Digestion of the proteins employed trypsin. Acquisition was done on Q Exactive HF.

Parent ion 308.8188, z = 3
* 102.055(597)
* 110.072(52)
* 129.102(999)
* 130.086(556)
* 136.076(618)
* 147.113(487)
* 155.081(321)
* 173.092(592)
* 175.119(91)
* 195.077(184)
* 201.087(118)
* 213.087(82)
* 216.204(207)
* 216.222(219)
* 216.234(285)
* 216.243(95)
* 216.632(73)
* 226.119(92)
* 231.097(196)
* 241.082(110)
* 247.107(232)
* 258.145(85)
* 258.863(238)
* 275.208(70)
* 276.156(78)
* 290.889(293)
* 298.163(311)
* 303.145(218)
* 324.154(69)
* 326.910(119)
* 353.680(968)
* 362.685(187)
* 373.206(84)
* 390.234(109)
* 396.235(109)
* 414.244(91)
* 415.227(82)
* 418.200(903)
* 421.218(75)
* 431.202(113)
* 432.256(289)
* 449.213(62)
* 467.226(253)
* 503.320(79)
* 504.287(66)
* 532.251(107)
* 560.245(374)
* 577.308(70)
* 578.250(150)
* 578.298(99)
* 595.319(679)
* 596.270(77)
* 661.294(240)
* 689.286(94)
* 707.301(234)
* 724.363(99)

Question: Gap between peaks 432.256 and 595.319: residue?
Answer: The spacing of 163.063 matches tyrosine (Y), whose residue mass is 163.063.

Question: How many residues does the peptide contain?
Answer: 7 residues long.

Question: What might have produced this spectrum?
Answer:
1) AEEYREK: firm, 99%

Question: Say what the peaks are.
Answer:
y1-H2O: 129.102
y5-H2O(2+): 353.680
y6-H2O(2+): 418.200
y4: 595.319
immonium Y: 136.076
immonium E: 102.055
a2: 173.092
y1-NH3: 130.086
y1: 147.113
y4(2+): 298.163
y3: 432.256
p-NH3(3+): 303.145
y5(2+): 362.685
b2: 201.087
EYR-H2O internal: 431.202
y5: 724.363
y4-NH3: 578.298
y3-H2O: 414.244
y2-H2O: 258.145
y3-NH3: 415.227
y2: 276.156
y3(2+): 216.632
y4-H2O: 577.308
EYR internal: 449.213

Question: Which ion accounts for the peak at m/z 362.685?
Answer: At m/z 362.685 the ion is y5(2+), which denotes the last 5 residues (EYREK), charge 2+.

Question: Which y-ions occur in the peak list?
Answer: y1, y2, y3, y4 and y5.